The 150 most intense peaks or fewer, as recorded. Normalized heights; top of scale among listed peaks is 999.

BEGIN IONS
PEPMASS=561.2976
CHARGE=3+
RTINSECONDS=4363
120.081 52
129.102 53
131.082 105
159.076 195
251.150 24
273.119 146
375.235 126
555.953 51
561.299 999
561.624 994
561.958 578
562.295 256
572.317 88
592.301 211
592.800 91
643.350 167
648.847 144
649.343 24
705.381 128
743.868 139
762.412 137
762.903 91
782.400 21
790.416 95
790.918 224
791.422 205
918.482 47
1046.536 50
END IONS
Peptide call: TGNLLHQQFAGRPDK
ID confidence: 99%
Not ruled out: n/a
Modified residues: none; Formula: C73H116N24O22; Calculated monoisotopic mass: 1680.8696 Da; Mass error: +0.8 ppm; Share of listed intensity explained: 59%; Cleavages seen: 10 of 14; From protein: N-succinylglutamate 5-semialdehyde dehydrogenase (astD, Q88EI4); Organism: Pseudomonas putida; Observed mass: 1680.871 Da; Residues the ladder does not order: G11-K15
Assignments:
  120.08 immonium F
  129.10 y1-H2O
  131.08 a2
  159.08 b2
  251.15 internal-LH
  273.12 b3
  561.30 precursor³⁺
  572.32 y5
  592.30 y10²⁺
  592.80 y10²⁺ isotope
  643.35 y6
  648.85 y11²⁺
  649.34 y11²⁺ isotope
  705.38 y12²⁺
  762.41 y13²⁺
  782.40 y14-NH3²⁺
  790.42 y7
  790.92 y14²⁺
  791.42 y14²⁺ isotope
  918.48 y8
  1046.54 y9

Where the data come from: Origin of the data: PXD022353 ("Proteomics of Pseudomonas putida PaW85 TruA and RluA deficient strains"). organism=Pseudomonas putida KT2440. The study asks how loss of the tRNA pseudouridine synthases TruA or RluA changes the proteome of Pseudomonas putida, in relation to an elevated mutation frequency. Wild-type, truA deletion and rluA deletion strains were grown in three independent cultures each to mid-log phase and compared by label-free whole-cell proteomics. Sample conditions: strain: PaW85 (KT2440 isogenic); material: whole cells; genotype: wild type; medium: M9 glucose + casamino acids; time: mid-log phase. The enzyme used for digestion was trypsin. Measured on LTQ Orbitrap XL.